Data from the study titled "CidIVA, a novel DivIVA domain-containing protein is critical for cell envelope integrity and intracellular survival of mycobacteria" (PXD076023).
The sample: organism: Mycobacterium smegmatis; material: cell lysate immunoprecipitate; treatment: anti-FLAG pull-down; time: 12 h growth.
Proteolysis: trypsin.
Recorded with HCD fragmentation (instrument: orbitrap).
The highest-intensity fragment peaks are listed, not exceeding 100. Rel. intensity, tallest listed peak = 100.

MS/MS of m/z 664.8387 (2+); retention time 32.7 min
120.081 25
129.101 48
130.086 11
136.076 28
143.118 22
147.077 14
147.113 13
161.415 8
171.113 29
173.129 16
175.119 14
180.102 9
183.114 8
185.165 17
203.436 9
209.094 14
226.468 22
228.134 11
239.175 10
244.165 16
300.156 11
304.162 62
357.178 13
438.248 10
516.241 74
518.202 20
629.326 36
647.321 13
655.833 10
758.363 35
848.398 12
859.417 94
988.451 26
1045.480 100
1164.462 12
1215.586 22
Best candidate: LGLGETELPDER - 99%
Molecular formula: C56H93N15O22
Mass error: +0.7 ppm
Explained intensity: 63%
Bonds covered: 10 of 11
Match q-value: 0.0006
Order not fixed by the main ion series: P9-D10
Matched peaks: a2 = 143.118; b2 = 171.113; y1 = 175.119; internal GLG = 228.134; internal LGE = 300.156; y2 = 304.162; internal GLGE = 357.178; y4 = 516.241; y5 = 629.326; precursor-H2O²⁺ = 655.833; y6 = 758.363; y7 = 859.417; y8 = 988.451; y9 = 1045.480; y11 = 1215.586